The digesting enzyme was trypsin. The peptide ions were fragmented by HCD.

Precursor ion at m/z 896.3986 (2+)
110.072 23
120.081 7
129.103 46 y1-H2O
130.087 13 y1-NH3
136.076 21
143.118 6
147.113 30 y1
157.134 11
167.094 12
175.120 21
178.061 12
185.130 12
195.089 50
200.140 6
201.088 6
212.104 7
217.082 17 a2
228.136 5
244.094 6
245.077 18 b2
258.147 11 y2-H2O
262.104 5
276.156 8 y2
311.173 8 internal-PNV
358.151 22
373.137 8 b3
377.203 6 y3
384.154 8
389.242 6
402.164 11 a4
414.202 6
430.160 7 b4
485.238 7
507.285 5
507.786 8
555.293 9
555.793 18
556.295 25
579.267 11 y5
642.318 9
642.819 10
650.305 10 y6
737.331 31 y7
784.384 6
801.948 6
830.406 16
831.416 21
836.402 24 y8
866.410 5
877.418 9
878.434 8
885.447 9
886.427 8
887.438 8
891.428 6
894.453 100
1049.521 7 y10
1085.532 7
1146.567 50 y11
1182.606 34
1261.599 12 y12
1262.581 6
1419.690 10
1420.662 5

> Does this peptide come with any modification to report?
No, there is none to report.

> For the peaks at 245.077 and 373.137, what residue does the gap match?
The match is glutamine (Q): gap 128.060, residue mass 128.059.

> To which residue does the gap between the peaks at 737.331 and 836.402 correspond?
The spacing of 99.071 matches valine (V), whose residue mass is 99.068.

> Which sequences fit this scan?
- DEQGTDPNVVSASDTEK (99%)

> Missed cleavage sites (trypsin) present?
Missed sites: 0.

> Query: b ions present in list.
b2, b3 and b4.

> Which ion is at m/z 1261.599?
The peak at m/z 1261.599 comes from y12, that is, the last 12 residues (DPNVVSASDTEK), charge 1+.